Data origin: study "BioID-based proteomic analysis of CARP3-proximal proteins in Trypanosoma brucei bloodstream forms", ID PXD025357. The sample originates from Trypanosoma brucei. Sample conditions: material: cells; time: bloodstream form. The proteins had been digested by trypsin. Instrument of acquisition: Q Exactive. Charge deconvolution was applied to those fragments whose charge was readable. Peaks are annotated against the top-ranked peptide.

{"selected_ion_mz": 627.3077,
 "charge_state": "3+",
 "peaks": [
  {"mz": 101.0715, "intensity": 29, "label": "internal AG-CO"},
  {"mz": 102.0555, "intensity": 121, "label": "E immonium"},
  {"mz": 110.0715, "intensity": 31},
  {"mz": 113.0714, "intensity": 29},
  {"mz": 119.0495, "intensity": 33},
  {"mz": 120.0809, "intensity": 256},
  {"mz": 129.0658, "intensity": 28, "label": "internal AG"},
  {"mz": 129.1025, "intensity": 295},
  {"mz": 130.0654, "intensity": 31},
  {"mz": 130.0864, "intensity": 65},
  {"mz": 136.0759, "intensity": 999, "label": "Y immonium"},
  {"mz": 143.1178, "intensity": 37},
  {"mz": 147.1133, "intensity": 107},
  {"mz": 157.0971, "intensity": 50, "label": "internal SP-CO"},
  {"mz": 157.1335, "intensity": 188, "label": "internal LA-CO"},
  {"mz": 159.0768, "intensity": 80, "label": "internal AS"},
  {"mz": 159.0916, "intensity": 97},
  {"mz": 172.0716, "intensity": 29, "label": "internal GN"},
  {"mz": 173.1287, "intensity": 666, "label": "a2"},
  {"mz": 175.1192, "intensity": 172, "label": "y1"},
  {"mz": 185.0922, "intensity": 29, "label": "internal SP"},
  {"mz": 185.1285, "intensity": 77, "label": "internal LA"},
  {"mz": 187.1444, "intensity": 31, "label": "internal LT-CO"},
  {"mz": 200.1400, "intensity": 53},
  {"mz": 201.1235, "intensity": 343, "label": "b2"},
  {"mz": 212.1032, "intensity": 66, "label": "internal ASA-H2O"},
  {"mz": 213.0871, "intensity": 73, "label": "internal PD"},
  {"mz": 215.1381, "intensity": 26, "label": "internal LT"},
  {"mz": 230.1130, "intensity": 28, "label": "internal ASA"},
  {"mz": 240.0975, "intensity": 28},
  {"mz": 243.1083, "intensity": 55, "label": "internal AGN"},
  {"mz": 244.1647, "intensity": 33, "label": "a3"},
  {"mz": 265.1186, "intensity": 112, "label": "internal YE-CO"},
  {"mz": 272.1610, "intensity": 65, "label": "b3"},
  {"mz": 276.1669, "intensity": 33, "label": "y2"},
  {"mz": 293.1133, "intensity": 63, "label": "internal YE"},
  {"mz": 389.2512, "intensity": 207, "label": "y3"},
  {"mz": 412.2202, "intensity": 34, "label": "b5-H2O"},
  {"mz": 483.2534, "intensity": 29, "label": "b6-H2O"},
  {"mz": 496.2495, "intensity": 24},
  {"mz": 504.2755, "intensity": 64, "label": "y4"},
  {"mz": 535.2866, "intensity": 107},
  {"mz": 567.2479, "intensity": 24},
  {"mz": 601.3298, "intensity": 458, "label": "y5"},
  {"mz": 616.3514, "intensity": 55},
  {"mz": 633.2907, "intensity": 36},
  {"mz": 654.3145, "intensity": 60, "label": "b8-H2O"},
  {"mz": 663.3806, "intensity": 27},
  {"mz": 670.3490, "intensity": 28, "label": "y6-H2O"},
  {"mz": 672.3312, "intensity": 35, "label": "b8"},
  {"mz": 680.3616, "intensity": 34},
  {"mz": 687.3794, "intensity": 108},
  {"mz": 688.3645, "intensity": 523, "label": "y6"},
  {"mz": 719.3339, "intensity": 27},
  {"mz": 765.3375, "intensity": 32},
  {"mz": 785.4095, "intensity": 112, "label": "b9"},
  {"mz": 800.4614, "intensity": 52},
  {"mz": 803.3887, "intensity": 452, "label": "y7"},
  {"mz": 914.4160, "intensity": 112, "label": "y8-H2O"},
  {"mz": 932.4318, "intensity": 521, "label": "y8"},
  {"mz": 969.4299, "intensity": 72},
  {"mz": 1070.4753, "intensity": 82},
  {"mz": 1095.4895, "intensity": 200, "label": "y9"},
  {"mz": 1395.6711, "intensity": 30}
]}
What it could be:
* SLASAAGNLYEDSPDLTR, probability 0.99
Elemental formula: C79H126N22O31
Theoretical neutral mass: 1878.8959 Da
Backbone bonds with an ion: 12 of 17
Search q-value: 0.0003
Protein match: propanoyl-CoA C-acyltransferase (Tb08.26A17.500, Q57XD5)
Taxon: Trypanosoma brucei
Measured neutral mass: 1878.901 Da